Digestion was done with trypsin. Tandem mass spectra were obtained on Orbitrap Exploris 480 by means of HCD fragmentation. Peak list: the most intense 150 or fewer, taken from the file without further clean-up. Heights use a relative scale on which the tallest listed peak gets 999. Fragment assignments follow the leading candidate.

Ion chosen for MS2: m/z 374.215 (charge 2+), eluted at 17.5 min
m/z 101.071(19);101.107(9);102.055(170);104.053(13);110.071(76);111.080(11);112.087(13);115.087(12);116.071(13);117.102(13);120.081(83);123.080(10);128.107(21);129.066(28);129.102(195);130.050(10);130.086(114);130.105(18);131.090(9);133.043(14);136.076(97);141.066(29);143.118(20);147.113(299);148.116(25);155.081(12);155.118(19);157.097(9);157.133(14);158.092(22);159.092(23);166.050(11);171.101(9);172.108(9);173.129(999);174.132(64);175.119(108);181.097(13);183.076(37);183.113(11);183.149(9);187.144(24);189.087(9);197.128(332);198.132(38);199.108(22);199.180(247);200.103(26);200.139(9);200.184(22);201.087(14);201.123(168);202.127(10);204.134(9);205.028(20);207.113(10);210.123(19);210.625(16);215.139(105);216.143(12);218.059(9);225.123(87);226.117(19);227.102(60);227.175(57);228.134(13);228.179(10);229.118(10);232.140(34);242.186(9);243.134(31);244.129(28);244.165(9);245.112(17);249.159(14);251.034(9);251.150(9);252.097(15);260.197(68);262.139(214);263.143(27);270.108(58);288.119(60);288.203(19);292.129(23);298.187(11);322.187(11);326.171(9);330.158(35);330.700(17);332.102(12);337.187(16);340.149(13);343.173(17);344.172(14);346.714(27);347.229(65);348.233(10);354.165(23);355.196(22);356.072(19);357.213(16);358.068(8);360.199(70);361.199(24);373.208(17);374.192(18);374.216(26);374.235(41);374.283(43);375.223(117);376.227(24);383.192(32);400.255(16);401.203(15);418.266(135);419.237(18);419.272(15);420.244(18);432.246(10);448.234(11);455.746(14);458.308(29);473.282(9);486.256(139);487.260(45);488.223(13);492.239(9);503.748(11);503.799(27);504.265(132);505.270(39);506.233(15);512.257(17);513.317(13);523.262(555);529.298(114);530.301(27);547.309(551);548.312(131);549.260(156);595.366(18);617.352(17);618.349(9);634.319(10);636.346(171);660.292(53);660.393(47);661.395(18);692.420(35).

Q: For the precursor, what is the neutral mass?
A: From (m/z − 1.00728) × 2 we get 746.415 Da.

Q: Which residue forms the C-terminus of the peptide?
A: Lysine, symbol K.

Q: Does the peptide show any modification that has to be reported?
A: No modification to report.

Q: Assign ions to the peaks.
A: 173.129: a2, 547.309: y5, 147.113: y1, 129.102: y1-H2O, 102.055: E immonium, 201.123: b2, 418.266: y4, 548.312: y5 M+1, 130.086: y1-NH3, 529.298: y5-H2O, 260.197: y2, 347.229: y3, 174.132: a2 M+1, 288.119: int. EAS, 270.108: int. EAS-H2O, 660.393: y6, 383.192: b4-H2O, 530.301: y5-H2O M+1, 374.216: p²⁺, 148.116: y1 M+1, 661.395: y6 M+1, 130.105: y1-H2O M+1, 330.700: y6²⁺, 373.208: a4, 400.255: y4-H2O, 419.272: y4 M+1, 401.203: b4, 183.113: b2-H2O, 322.187: y6-NH3²⁺, 202.127: b2 M+1, 348.233: y3 M+1, 131.090: y1-NH3 M+1, 101.107: K immonium, 242.186: y2-H2O

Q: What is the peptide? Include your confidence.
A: SLEASIK (99%)